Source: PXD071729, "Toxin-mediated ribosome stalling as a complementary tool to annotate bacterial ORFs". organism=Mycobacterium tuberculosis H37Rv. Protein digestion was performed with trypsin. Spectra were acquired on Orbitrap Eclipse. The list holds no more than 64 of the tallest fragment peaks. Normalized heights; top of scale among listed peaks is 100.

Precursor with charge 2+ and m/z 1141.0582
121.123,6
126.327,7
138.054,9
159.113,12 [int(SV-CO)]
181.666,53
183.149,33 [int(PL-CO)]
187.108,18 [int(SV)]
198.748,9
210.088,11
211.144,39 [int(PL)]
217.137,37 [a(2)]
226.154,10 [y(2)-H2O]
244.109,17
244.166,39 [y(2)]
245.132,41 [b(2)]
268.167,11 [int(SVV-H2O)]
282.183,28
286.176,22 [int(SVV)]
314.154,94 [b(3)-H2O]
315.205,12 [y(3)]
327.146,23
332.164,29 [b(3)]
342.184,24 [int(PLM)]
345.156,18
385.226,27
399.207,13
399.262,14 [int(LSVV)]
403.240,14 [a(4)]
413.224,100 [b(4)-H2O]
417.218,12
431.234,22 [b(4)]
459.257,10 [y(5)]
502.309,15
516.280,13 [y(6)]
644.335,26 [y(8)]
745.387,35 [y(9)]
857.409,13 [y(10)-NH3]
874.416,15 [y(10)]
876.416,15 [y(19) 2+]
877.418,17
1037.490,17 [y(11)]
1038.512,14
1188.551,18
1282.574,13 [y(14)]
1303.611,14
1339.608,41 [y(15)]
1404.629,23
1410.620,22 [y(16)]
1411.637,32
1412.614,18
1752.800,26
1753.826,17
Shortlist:
  MLSVVPLMAGGGMYETGAGGSAPK, 0.99
PTMs: none
Backbone bonds with an ion: 15 of 23
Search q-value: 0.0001
Protein: Isocitrate dehydrogenase [NADP] 2 (icd-2, O53611)
Taxon: Mycobacterium tuberculosis
Observed mass: 2280.102 Da
Order taken from the database: M1-L2, P6-M8, G11-M13, G17-A18, G20-S21, P23-K24